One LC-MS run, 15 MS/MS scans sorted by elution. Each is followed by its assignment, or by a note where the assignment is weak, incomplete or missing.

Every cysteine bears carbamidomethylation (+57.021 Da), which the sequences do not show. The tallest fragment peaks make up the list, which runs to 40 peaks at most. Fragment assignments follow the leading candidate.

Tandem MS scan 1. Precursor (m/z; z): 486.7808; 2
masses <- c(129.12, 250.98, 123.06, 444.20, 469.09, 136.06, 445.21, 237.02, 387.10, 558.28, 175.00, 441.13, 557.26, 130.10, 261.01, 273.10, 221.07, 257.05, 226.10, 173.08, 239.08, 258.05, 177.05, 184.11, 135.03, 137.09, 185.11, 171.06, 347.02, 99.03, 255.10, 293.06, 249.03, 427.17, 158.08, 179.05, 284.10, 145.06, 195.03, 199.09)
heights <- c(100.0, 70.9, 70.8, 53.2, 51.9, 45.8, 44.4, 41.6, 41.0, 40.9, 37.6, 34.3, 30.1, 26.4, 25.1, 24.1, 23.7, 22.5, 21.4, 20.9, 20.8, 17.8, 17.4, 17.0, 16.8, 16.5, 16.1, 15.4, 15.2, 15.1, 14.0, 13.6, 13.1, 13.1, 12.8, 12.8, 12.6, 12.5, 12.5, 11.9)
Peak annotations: 175.00 y1 +R | 444.20 y4 +AVV | 557.26 y5 +I | 173.08 b2 +DG | 158.08 y1-NH3 | 257.05 y2-NH3 | 427.17 y4-NH3 | 145.06 a2
Top candidate: DGDKIAVVR
Confidence: 0.90

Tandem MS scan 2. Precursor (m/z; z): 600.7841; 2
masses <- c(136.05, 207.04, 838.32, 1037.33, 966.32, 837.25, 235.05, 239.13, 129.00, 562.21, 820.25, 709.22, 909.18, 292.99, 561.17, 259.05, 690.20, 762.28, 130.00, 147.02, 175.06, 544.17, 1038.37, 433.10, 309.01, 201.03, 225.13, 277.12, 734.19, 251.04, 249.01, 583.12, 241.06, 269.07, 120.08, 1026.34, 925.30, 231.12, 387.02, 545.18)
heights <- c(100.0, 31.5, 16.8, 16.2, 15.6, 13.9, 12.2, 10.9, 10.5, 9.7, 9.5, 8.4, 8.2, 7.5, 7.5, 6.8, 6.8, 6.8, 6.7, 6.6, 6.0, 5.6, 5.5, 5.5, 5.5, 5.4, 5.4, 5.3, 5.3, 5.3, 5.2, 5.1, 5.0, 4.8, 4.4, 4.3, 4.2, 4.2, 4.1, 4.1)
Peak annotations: 147.02 y1 +K | 561.17 y4 +REE | 690.20 y5 +E | 837.25 y6 +F | 966.32 y7 +E | 1037.33 y8 +A | 235.05 b2 +YA | 925.30 b7 | 129.00 y1-H2O | 259.05 y2-NH3 | 387.02 y3-H2O | 544.17 y4-NH3 | 820.25 y6-NH3 | 207.04 a2 | 1026.34 a8 | 120.08 imm(F) | 1038.37 y8 iso1
Top candidate: YAEFEREEK
Confidence: 0.99

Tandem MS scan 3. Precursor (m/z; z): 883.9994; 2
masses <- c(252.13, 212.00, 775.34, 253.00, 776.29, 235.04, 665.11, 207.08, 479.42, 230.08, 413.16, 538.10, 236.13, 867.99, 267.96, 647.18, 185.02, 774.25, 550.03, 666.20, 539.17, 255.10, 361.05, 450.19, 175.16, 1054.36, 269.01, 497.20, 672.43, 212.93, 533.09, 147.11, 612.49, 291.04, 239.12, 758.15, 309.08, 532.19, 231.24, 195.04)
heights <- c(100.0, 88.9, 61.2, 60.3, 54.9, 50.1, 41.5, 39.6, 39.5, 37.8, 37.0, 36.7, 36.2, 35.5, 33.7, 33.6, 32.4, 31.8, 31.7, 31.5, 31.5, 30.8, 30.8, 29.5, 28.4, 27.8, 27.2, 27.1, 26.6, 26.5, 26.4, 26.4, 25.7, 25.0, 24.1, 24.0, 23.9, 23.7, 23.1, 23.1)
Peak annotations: 147.11 y1 +K | 361.05 y3 +TL | 774.25 y7 | 758.15 y15++ | 252.13 b2 +HN | 309.08 b3 +G | 665.11 b7 | 497.20 b10++ +VTK | 291.04 b3-H2O | 450.19 b5-NH3 | 647.18 b7-H2O
Top candidate: HNGTGVVVTKPNTTTLK
Confidence: 0.90

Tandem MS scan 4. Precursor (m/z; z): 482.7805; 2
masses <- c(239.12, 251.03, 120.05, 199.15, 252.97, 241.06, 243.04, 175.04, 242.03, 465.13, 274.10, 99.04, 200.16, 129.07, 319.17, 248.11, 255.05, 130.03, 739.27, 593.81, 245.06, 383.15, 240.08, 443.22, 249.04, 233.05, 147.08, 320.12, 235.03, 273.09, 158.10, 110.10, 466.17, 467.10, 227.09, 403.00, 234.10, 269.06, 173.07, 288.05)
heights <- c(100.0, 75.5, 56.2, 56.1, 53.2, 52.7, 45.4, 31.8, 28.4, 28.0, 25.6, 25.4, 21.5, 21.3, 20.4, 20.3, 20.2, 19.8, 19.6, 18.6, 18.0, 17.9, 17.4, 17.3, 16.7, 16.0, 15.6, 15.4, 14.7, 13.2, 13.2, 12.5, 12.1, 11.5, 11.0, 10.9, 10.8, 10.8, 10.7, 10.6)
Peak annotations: 147.08 y1 +K | 248.11 y2 +T | 319.17 y3 +A | 227.09 b2 +LL | 129.07 y1-H2O | 199.15 a2 | 120.05 imm(F)
Top candidate: LLNGTFATK
Confidence: 0.99

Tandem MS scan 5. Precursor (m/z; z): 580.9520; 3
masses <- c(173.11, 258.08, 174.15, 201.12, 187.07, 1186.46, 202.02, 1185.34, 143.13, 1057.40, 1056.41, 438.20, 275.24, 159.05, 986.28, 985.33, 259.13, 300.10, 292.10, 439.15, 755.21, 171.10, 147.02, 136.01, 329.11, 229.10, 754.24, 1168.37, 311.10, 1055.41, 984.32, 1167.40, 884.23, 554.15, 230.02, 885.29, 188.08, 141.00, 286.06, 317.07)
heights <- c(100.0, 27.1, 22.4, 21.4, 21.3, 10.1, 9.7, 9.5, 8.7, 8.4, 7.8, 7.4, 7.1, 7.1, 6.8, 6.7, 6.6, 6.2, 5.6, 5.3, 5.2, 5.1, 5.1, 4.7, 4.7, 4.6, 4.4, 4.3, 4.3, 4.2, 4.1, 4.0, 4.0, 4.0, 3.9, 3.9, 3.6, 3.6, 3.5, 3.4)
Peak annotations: 147.02 y1 +K | 275.24 y2 +K | 438.20 y3 +Y | 754.24 y6 +NSD | 984.32 y8 +TE | 1055.41 y9 +A | 201.12 b2 +SL | 258.08 y2-NH3 | 173.11 a2 | 136.01 imm(Y)
Top candidate: SLADAVEATENSDYKK
Confidence: 0.90

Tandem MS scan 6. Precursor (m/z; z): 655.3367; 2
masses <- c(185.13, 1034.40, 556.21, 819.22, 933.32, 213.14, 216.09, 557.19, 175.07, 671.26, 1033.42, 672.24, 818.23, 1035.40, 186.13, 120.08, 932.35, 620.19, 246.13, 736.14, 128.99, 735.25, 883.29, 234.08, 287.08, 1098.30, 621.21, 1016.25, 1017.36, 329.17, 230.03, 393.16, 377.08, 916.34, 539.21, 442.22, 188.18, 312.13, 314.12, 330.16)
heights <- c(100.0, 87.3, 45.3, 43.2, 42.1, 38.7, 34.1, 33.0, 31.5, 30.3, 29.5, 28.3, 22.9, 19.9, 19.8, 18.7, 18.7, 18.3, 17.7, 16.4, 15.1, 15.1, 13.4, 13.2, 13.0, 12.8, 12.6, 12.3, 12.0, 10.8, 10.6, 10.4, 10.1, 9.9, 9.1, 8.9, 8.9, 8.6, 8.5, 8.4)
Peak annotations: 175.07 y1 +R | 246.13 y2 +A | 393.16 y3 +M(+15.99) | 620.19 y5 +NI | 735.25 y6 +D | 213.14 b2 +LV | 314.12 b3 +T | 185.13 a2 | 120.08 imm(F)
Top candidate: LVTNFDNIM(+15.99)AR
Confidence: 0.99

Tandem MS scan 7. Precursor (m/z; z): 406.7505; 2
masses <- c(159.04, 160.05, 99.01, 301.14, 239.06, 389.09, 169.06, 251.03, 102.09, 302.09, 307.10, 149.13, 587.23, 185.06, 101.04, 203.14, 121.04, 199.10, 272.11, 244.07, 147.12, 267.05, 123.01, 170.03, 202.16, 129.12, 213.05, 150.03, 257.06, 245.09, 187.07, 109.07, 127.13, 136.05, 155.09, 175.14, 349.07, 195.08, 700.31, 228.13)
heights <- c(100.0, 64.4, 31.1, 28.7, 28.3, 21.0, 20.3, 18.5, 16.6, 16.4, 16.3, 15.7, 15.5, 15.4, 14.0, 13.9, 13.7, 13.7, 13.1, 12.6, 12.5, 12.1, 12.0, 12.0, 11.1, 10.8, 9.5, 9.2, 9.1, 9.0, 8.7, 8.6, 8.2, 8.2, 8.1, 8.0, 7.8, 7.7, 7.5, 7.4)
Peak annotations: 147.12 y1 +K | 244.07 y2 +P | 301.14 y3 +G | 129.12 y1-H2O | 199.10 a2
Top candidate: ILGLDGPK
Confidence: 0.90

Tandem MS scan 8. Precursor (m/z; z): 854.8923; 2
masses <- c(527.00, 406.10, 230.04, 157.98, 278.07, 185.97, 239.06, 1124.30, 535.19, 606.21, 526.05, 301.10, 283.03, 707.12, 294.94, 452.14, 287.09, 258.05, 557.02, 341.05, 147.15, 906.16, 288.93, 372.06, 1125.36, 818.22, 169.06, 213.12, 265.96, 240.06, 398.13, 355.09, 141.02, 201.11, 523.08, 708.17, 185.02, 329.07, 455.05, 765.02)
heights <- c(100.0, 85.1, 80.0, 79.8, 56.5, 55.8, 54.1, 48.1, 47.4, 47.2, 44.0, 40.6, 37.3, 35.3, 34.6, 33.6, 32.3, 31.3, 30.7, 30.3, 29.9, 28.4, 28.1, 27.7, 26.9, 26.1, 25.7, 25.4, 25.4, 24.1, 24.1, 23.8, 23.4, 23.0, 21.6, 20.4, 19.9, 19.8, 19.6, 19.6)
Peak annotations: 147.15 y1 +K | 278.07 y2 +M | 406.10 y4 +GA | 535.19 y5 +E | 606.21 y6 +A | 707.12 y7 +T | 1124.30 y11 | 185.97 b2 +NA | 818.22 y8-NH3 | 169.06 b2-NH3 | 283.03 b3-NH3 | 398.13 b4-NH3 | 455.05 b5-NH3 | 157.98 a2 | 708.17 y7 iso1 | 1125.36 y11 iso1
Top candidate: NANDGISMAQTAEGAMK
Confidence: 0.99

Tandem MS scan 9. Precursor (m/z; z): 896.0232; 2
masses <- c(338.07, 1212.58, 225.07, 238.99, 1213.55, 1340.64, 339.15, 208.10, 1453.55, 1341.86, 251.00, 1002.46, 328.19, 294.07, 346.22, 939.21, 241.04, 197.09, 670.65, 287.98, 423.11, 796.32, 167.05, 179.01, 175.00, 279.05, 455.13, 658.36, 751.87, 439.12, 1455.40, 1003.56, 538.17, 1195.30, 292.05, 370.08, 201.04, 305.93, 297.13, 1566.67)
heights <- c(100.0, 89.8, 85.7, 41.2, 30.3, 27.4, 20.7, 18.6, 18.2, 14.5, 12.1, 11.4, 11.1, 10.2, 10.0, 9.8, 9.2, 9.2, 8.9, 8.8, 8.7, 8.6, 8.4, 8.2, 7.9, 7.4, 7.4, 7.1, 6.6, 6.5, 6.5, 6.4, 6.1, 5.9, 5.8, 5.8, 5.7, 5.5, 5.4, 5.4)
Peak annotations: 175.00 y1 +R | 1002.46 y10 | 1212.58 y12 +PL | 1340.64 y13 +K | 670.65 y13++ | 1453.55 y14 +I | 225.07 b2 +SH | 338.07 b3 +L | 751.87 b14++ | 658.36 b6-H2O | 197.09 a2 | 423.11 a4 | 1003.56 y10 iso1 | 1213.55 y12 iso1
Top candidate: SHLIKPLQQVSGTLGGR
Confidence: 0.90

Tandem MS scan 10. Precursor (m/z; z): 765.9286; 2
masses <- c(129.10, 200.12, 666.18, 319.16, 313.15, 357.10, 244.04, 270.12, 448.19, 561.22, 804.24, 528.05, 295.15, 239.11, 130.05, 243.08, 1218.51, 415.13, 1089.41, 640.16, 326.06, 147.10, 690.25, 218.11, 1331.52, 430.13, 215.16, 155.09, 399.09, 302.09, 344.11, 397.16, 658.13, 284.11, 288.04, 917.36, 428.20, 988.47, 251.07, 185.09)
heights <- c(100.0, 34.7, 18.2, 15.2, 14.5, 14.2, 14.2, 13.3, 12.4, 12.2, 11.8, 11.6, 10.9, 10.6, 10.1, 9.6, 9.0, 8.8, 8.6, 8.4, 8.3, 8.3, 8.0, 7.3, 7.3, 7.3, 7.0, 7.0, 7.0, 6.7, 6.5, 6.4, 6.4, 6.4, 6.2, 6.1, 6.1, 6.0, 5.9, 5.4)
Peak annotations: 147.10 y1 +K | 218.11 y2 +A | 319.16 y3 +T | 448.19 y4 +E | 561.22 y5 +L | 690.25 y6 +E | 804.24 y7 +N | 917.36 y8 +I | 988.47 y9 +A | 1089.41 y10 +T | 1218.51 y11 +E | 1331.52 y12 +I | 666.18 y12++ | 200.12 b2 +AK | 313.15 b3 +I | 129.10 y1-H2O | 302.09 y3-NH3 | 430.13 y4-H2O | 295.15 b3-H2O
Top candidate: AKIETAINELETAK
Confidence: 0.99

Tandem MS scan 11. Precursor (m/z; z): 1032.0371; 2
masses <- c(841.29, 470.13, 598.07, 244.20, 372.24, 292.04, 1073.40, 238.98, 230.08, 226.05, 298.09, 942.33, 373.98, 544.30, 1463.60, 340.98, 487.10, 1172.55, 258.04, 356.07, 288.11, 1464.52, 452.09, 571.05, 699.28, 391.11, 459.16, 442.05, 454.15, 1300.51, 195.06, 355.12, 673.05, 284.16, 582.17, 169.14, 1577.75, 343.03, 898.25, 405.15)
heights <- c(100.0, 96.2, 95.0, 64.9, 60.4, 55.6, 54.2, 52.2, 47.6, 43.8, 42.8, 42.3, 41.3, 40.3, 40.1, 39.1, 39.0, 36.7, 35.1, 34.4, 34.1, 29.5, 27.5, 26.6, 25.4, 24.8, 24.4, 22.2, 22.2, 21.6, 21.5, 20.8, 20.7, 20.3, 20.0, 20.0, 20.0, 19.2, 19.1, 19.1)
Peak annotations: 244.20 y2 +PK | 372.24 y3 +K | 544.30 y5 +GD | 673.05 y6 +E | 841.29 y8 +PA | 942.33 y9 +T | 1073.40 y10 +M | 1172.55 y11 +V | 1300.51 y12 +Q | 1463.60 y13 +Y | 230.08 b2 +TQ | 373.98 b4 +SG | 226.05 y2-H2O | 355.12 y3-NH3 | 356.07 b4-H2O | 582.17 b6-H2O | 459.16 a5 | 470.13 b5-NH3 or y4-NH3 | 487.10 y4 or b5 | 1464.52 y13 iso1
Top candidate: TQSGLLYQVMTPAEGDKPK
Confidence: 0.99

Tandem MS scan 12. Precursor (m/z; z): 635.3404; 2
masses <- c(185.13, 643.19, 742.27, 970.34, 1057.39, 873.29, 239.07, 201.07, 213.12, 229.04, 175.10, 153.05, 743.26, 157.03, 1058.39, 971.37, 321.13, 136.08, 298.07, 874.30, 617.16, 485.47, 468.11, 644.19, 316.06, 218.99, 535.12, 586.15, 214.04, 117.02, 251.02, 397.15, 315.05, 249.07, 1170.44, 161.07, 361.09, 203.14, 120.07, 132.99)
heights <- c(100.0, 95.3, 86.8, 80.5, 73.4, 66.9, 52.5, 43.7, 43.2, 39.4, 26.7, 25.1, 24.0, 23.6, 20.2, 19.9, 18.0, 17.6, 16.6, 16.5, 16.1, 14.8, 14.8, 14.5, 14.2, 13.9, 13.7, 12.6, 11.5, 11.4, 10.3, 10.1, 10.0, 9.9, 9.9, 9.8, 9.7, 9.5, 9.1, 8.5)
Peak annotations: 175.10 y1 +R | 586.15 y4 +TFY | 643.19 y5 +G | 742.27 y6 +V | 873.29 y7 +M | 970.34 y8 +P | 1057.39 y9 +S | 1170.44 y10 +L | 213.12 b2 +VL | 397.15 b4 +SP | 157.03 y1-H2O | 321.13 y2-NH3 | 468.11 y3-NH3 | 185.13 a2 | 120.07 imm(F) | 136.08 imm(Y) | 644.19 y5 iso1 | 743.26 y6 iso1 | 874.30 y7 iso1 | 971.37 y8 iso1 | 1058.39 y9 iso1
Top candidate: VLSPMVGTFYR
Confidence: 0.99

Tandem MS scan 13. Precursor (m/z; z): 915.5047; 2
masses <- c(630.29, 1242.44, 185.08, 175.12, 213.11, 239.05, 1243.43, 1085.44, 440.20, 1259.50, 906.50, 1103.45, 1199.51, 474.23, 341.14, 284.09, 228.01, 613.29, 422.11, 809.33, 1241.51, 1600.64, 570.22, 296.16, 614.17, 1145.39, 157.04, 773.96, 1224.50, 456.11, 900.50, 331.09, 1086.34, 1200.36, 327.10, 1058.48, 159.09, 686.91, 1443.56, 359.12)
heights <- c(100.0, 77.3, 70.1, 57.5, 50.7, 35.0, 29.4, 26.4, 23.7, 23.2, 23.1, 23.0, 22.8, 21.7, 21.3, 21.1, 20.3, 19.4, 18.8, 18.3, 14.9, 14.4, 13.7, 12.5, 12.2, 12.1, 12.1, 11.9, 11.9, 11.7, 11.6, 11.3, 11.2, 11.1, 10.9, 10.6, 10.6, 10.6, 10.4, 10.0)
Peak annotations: no ion series assigned
Top candidate: unassigned

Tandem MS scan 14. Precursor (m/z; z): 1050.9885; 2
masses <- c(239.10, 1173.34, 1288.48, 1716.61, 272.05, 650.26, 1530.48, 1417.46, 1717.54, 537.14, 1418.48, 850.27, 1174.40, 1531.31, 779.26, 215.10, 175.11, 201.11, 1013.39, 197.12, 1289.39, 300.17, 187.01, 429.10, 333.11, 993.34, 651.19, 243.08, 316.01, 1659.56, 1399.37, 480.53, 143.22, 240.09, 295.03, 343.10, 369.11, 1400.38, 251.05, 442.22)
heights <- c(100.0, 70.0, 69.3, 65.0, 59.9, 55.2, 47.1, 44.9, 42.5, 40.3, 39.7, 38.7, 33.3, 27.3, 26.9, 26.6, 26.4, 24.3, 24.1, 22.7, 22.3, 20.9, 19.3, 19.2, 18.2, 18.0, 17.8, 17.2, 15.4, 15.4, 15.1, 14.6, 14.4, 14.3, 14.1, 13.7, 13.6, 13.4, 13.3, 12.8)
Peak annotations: 175.11 y1 +R | 333.11 y3 +GT | 537.14 y5 +GF | 650.26 y6 +L | 779.26 y7 +E | 850.27 y8 +A | 1013.39 y9 +Y | 1173.34 y10 +C | 1288.48 y11 +D | 1417.46 y12 +E | 1530.48 y13 +L | 1659.56 y14 +E | 1716.61 y15 +G | 272.05 b3 +AAE | 442.22 b5 +IG | 316.01 y3-NH3 | 1399.37 y12-H2O | 651.19 y6 iso1 | 1174.40 y10 iso1 | 1289.39 y11 iso1 | 1400.38 y12-H2O iso1 | 1418.48 y12 iso1 | 1531.31 y13 iso1 | 1717.54 y15 iso1
Top candidate: AAEIGELEDCYAELGFGTR
Confidence: 0.99

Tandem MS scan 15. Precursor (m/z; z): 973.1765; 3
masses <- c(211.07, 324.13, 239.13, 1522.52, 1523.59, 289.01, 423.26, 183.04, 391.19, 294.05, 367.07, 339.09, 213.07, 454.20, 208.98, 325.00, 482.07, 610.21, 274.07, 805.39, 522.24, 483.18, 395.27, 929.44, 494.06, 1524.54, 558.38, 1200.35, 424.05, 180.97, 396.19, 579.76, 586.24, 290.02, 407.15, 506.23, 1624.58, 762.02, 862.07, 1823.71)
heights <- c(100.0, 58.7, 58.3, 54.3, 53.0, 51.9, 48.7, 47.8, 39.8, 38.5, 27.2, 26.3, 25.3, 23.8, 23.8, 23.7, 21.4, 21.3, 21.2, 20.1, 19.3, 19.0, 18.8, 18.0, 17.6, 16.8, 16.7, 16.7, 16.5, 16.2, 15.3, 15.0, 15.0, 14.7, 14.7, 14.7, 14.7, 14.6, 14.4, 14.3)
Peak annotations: 367.07 y3 +YGK | 1522.52 y13 | 762.02 y13++ | 862.07 y15++ +VT | 208.98 b2 +(-17.03)-QP | 482.07 b4 +IC | 610.21 b5 +Q | 180.97 a2 | 294.05 a3 | 454.20 a4 | 1523.59 y13 iso1
Top candidate: (-17.03)-QPICQYPLIVVTPILHEEHNSVYGK
Confidence: 0.90

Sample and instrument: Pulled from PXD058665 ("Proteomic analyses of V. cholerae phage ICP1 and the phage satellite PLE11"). Species in the dataset: Vibrio cholerae O1 biovar El Tor str. N16961 and Vibrio phage ICP1_2006_E. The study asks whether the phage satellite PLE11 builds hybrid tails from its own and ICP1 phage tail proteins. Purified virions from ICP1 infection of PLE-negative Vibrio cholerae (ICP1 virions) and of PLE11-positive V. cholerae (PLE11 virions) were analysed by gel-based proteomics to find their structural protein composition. Conditions of this sample: strain: ICP1_2006_Dha_E deltaCRISPR deltacas2-3; material: purified ICP1 virions; genotype: PLE-negative host; treatment: infection with ICP1_2006_Dha_E deltaCRISPR deltacas2-3 at MOI 2.5. The enzyme used for digestion was trypsin. Measured on Orbitrap Fusion Lumos (HCD). Expect fragment mass errors of up to 0.5 m/z.